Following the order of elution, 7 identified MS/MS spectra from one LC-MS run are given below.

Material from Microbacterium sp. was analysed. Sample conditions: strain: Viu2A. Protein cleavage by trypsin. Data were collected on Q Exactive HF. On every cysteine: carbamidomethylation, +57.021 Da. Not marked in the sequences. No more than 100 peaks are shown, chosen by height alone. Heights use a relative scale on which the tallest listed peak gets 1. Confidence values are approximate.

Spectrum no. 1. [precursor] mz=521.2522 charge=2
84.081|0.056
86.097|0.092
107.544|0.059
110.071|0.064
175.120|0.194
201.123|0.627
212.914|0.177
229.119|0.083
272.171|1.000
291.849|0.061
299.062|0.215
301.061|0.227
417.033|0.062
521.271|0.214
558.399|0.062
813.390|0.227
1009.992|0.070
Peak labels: L/I immonium = 86.097 | y1 = 175.120 | a2 = 201.123 | b2 = 229.119 | y2 = 272.171 | y8 = 813.390
Peptide candidates:
1. DIGTGNPDPR (good)
PTMs: none; Elemental formula: C42H68N14O17

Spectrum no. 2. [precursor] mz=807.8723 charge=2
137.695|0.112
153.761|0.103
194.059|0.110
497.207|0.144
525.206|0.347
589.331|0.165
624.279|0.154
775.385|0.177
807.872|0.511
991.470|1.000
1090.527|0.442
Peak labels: b5 = 525.206 | y5 = 589.331 | b6 = 624.279 | y7 = 775.385 | precursor^2 = 807.872 | y9 = 991.470 | y10 = 1090.527
Peptide candidates:
1. ADNSHVTDADLATER (good)
PTMs: none; Elemental formula: C64H103N21O28

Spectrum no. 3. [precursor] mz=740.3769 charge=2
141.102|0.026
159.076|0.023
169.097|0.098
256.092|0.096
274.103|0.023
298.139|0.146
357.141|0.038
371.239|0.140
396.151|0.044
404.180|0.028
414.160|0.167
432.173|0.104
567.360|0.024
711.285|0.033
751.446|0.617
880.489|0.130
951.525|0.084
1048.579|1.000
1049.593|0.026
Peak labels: int(PA-CO) = 141.102 | b2 = 159.076 | int(PA) = 169.097 | b3-H2O = 256.092 | b3 = 274.103 | int(PAE) = 298.139 | y3 = 371.239 | a5 = 404.180 | b5-H2O = 414.160 | b5 = 432.173 | y5 = 567.360 | y7 = 751.446 | y8 = 880.489 | y9 = 951.525 | y10 = 1048.579
Peptide candidates:
1. GTDGTPAEPSPVPVR (firm)
PTMs: none; Elemental formula: C63H102N18O23

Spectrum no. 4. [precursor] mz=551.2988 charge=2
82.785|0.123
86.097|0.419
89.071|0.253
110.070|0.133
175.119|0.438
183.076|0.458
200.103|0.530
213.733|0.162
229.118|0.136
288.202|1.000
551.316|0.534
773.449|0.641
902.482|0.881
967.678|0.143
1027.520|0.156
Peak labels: L/I immonium = 86.097 | y1 = 175.119 | b2-NH3 = 183.076 | b2 = 200.103 | int(ID) = 229.118 | y2 = 288.202 | y7 = 773.449
Peptide candidates:
1. AQESGLIDLR (good)
PTMs: none; Elemental formula: C46H80N14O17

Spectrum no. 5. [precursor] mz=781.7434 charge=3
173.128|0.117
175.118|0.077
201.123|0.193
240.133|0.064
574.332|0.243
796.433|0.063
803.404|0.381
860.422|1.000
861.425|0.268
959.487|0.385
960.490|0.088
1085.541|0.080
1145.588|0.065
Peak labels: a2 = 173.128 | y1 = 175.118 | b2 = 201.123 | y6 = 574.332 | y9 = 803.404 | y10 = 860.422 | y10+i = 861.425 | y11 = 959.487 | y11+i = 960.490 | b11 = 1085.541 | y13 = 1145.588
Peptide candidates:
1. TVAQALTEVDGLSVVGGGDSAAAVR (good)
PTMs: none; Elemental formula: C98H167N29O37

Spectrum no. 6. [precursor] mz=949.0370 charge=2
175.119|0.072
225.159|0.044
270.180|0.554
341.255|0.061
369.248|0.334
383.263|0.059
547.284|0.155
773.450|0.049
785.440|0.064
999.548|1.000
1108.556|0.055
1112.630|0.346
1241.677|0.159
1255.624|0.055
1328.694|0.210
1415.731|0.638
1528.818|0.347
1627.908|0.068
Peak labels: y1 = 175.119 | b3 = 270.180 | a4 = 341.255 | b4 = 369.248 | y5 = 547.284 | y7 = 773.450 | b8 = 785.440 | y9 = 999.548 | y10 = 1112.630 | y11 = 1241.677 | y12 = 1328.694 | y13 = 1415.731 | y14 = 1528.818
Peptide candidates:
1. GVIVISSELPELLGISDR (firm)
PTMs: none; Elemental formula: C84H145N21O28

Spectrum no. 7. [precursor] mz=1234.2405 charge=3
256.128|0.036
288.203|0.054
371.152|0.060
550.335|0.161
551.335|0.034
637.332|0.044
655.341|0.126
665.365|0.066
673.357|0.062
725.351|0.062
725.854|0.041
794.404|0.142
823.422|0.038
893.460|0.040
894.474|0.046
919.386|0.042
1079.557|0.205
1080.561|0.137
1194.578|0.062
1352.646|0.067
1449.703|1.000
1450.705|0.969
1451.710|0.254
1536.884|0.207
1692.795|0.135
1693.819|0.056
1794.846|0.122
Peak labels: int(GTP) = 256.128 | y2 = 288.203 | y4 = 550.335 | y4+i = 551.335 | b7-H2O = 655.341 | y5 = 665.365 | b7 = 673.357 | y12^2 = 725.351 | y12^2+i = 725.854 | y6 = 794.404 | b9-H2O = 823.422 | y7 = 893.460 | y8 = 1079.557 | y8+i = 1080.561 | y9 = 1194.578 | y11 = 1352.646 | y12 = 1449.703 | y12+i = 1450.705 | y12+2i = 1451.710 | y14 = 1692.795
Peptide candidates:
1. IQATTGTPAWCAGFESGTATGWPGTDWVEDYVLR (good)
PTMs: only the fixed ones; Elemental formula: C166H238N42O53S